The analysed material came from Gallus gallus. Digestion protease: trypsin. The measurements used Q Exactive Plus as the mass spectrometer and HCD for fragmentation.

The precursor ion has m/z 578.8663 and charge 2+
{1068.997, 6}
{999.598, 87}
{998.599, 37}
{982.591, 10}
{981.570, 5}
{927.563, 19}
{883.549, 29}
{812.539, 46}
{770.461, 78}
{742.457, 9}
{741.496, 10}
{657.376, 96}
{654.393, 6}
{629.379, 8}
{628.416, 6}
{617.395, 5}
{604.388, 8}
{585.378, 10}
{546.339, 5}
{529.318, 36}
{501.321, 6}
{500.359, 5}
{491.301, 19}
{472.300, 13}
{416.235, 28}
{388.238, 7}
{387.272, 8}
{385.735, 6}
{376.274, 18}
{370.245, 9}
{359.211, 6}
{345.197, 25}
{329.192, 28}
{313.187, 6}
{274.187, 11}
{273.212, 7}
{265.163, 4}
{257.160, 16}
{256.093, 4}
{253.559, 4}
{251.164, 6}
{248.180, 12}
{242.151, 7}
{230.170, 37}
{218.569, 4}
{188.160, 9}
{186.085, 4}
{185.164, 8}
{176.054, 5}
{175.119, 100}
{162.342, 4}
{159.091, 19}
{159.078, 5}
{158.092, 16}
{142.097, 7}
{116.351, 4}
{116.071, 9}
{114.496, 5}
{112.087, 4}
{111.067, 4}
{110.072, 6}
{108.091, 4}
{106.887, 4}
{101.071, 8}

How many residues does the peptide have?
8 residues long.

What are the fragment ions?
y1 175.119
y2 274.187
y3 387.272
y4 500.359
y5 628.416
y6 741.496
y7 812.539
b1 345.197
b2 416.235
b3 529.318
b4 657.376
b5 770.461
b6 883.549
y1-17 158.092
y2-17 257.160
y3-17 370.245
a2 388.238
a3 501.321
a4 629.379
int. IQ 242.151
int. AIQ 313.187
imm Q 101.071
imm R-17 112.087
whole tag 230.170

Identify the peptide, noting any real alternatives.
1) [TMT6plex]-DAIQIIVR, secure

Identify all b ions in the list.
b1, b2, b3, b4, b5 and b6.